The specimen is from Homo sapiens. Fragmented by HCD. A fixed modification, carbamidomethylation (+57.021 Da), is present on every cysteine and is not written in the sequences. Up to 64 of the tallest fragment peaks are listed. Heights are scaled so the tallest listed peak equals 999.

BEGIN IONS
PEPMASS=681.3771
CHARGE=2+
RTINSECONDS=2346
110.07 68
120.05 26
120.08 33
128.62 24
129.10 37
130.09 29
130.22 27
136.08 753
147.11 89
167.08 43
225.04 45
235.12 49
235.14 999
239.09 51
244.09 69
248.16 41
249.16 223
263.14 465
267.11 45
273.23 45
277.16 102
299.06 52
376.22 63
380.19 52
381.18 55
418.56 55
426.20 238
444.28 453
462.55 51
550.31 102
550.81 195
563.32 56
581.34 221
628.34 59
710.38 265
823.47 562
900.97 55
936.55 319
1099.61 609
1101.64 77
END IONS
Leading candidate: YVYLIEHPSLK
Probability: 99%
Chemical formula: C66H100N14O17
Theoretical neutral mass: 1360.7391 Da
Precursor mass error: +0.4 ppm
Matched intensity: 84%
Bond coverage: 7 of 10
From protein: Aspartoacylase (ASPA, P45381)
Position in protein: 153-163
Neutral mass: 1360.740 Da
Stretches of unproven order: Y1-V2, P8-L10
Explained peaks: a2 235.14, Y immonium 136.08, y9 1099.61, y7 823.47, b2 263.14, y4 444.28, y8 936.55, y6 710.38, b3 426.20, int. YL-CO 249.16, y5 581.34, int. YL 277.16, y9^2 550.31, y1 147.11, H immonium 110.07, int. IEH 380.19, int. HP 235.12, int. EH 267.11, y1-H2O 129.10, y1-NH3 130.09